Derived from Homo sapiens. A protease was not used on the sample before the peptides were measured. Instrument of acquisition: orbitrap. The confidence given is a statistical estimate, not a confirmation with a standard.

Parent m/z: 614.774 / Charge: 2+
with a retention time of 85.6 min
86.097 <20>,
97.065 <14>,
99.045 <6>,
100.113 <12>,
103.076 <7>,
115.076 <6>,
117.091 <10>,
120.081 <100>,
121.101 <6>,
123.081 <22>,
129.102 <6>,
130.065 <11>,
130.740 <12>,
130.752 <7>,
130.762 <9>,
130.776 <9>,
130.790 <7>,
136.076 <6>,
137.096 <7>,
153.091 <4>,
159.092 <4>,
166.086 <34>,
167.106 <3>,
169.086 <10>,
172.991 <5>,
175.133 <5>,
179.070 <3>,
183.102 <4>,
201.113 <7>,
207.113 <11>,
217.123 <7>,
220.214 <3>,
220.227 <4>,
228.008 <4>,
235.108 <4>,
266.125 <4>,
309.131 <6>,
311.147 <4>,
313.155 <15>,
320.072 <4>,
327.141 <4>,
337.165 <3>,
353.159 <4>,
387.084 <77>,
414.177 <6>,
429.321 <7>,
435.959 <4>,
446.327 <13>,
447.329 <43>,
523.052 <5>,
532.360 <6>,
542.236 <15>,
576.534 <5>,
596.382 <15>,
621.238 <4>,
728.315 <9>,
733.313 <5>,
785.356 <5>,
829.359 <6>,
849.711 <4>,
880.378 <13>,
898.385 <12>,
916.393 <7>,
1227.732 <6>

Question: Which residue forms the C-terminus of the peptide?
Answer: F = phenylalanine.

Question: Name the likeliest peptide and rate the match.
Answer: FEHQWTSFF
Confidence: almost certain

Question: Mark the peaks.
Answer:
immonium F	120.081
immonium W	159.092
y1	166.086
y2	313.155
b3	414.177
b4	542.236
b5	728.315
b6	829.359
b7-H2O	898.385
b7	916.393

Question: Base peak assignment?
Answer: Peak m/z 120.081 -> immonium F: the immonium ion of phenylalanine.

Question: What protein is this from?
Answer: Dynein axonemal assembly factor 9 (DNAAF9, Q5TEA3), residues 235 to 243.